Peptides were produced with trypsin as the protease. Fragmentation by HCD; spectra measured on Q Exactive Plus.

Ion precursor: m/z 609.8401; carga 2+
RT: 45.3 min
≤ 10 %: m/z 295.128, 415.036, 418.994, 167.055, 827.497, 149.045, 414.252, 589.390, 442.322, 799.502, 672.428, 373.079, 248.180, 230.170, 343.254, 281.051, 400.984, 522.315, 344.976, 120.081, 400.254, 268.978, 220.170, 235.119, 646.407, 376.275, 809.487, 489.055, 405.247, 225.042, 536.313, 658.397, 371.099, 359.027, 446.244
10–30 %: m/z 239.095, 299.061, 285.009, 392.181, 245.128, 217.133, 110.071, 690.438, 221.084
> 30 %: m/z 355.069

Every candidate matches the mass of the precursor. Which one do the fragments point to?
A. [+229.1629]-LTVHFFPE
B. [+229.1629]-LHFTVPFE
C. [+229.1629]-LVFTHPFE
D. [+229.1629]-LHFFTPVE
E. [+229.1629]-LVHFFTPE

C fits best.

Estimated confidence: confident, 99%
Peak labels: [(110.071, "imm H"), (120.081, "imm F"), (230.170, "whole tag"), (295.128, "y2"), (343.254, "b1"), (392.181, "y3"), (405.247, "b5-H2O++"), (414.252, "b5++"), (442.322, "b2"), (536.313, "b7++"), (589.390, "b3"), (672.428, "b4-H2O"), (690.438, "b4"), (799.502, "a5"), (809.487, "b5-H2O"), (827.497, "b5")]